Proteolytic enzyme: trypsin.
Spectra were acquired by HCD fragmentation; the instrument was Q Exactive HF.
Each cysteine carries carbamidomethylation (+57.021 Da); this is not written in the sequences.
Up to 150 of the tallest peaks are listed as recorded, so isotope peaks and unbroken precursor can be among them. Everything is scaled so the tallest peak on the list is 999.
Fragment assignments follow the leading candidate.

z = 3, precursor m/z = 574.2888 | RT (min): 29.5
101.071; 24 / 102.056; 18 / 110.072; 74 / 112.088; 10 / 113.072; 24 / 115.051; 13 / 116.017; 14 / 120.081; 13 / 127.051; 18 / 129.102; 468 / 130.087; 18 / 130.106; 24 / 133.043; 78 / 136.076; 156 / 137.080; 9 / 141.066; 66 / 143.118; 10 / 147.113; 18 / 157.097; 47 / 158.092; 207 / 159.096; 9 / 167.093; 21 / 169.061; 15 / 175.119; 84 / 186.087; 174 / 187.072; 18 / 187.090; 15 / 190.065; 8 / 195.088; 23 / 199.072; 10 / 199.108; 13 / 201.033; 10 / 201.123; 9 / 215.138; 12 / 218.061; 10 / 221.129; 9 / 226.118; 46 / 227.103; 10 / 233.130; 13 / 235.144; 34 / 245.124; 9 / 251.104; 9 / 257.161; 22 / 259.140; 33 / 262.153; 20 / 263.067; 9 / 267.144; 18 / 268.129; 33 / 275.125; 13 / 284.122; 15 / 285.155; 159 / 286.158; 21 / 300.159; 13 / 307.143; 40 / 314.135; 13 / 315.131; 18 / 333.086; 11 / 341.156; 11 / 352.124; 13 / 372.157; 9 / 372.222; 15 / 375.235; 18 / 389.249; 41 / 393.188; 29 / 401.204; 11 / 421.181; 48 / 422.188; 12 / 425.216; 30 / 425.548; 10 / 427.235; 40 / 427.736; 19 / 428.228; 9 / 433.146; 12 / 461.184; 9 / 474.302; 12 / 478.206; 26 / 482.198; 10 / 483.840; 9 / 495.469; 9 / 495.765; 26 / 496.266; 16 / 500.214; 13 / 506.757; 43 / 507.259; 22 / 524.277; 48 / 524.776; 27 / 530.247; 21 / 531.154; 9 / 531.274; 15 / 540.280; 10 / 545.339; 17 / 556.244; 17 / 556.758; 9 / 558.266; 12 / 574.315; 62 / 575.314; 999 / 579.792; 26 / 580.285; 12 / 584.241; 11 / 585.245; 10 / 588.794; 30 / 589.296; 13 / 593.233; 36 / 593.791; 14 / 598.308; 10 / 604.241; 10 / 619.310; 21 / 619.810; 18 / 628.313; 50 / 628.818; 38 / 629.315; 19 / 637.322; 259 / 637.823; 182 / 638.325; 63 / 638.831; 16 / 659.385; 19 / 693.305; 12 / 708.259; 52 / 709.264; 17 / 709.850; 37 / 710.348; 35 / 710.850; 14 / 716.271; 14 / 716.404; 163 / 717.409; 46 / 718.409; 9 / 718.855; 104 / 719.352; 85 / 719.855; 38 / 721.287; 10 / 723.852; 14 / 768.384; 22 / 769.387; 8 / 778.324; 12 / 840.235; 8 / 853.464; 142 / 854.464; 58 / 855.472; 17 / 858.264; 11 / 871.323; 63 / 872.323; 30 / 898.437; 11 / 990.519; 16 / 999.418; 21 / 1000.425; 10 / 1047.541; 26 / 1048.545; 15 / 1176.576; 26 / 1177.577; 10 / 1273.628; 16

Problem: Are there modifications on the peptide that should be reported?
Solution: No modification to report.

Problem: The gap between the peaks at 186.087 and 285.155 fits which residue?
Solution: Gap: 99.068 | Match: valine (V) | Residue mass: 99.068

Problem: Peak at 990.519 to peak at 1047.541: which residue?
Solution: They sit 57.022 apart, and that matches glycine (G) (residue mass 57.021).

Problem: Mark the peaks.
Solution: y1 at 175.119; y2 at 262.153; y3 at 375.235; y4 at 474.302; y5 at 545.339; y6 at 659.385; y7 at 716.404; y8 at 853.464; y8^2 at 427.235; y9 at 990.519; y9^2 at 495.765; y10 at 1047.541; y10^2 at 524.277; y11 at 1176.576; y11^2 at 588.794; y12 at 1273.628; y12^2 at 637.322; y13^2 at 718.855; y14^2 at 768.384; b2 at 186.087; b3 at 285.155; y2-17 at 245.124; y11-18^2 at 579.792; y11-17^2 at 580.285; y12-18^2 at 628.313; y13-18^2 at 709.850; b2-17 at 169.061; b3-18 at 267.144; b3-17 at 268.129; a2 at 158.092; a3 at 257.161; int GH-28 at 167.093; int EG at 187.072; int GH at 195.088; int PE-28 at 199.108; int LS at 201.123; int PE at 227.103; int HH at 275.125; int PEG at 284.122; int PEGH at 421.181; imm. E at 102.056; imm. H at 110.072; imm. R-17 at 112.088; imm. Y at 136.076; imm. Y 13C at 137.080; a2 13C at 159.096; b2 13C at 187.090; b3 13C at 286.158; int PEGH 13C at 422.188; y8^2 13C at 427.736; y9^2 13C at 496.266; y10^2 13C at 524.776; y11^2 13C at 589.296; y12-18^2 13C at 628.818; y12-18^2 13C2 at 629.315; y12^2 13C at 637.823; y12^2 13C2 at 638.325; y12^2 13C3 at 638.831; y13-18^2 13C at 710.348; y13-18^2 13C2 at 710.850; y7 13C at 717.409; y7 13C2 at 718.409; y13^2 13C at 719.352; y13^2 13C2 at 719.855; y8 13C at 854.464; y8 13C2 at 855.472; y10 13C at 1048.545; y11 13C at 1177.577

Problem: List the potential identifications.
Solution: NAVYPEGHHGNAVLSR 99%

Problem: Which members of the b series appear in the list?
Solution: b2 and b3.

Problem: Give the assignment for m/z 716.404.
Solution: That peak, m/z 716.404, is y7: the last 7 residues (GNAVLSR), charge 1+.